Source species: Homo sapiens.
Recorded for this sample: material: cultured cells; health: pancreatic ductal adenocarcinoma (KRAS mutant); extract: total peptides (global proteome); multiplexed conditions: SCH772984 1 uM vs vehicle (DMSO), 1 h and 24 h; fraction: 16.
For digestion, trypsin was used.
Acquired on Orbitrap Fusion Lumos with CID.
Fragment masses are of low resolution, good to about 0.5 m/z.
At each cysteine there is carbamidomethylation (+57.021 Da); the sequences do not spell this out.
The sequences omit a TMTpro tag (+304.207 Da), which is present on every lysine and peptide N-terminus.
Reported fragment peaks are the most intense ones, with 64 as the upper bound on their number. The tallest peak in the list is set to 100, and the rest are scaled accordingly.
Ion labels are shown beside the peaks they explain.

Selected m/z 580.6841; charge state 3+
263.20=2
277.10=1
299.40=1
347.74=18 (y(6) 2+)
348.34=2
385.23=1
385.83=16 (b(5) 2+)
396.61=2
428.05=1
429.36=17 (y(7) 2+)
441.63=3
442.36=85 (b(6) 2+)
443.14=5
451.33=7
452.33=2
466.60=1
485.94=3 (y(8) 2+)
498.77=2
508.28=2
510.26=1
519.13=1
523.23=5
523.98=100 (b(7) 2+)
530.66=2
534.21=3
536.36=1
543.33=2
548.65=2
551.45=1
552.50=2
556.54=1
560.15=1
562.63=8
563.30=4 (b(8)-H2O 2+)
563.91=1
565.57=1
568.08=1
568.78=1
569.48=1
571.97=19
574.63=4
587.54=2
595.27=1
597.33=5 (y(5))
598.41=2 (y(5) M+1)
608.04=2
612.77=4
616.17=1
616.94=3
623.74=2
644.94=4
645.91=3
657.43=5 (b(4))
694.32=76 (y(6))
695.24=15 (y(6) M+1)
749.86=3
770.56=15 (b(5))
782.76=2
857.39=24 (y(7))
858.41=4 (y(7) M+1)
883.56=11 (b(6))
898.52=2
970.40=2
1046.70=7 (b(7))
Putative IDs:
#1 PVVGIIYPPPEVR: 0.90
Modified residues: only the fixed ones
Monoisotopic mass: 1739.0306 Da
Species: Homo sapiens
Order not shown by the fragments: P1-G4, P9-R13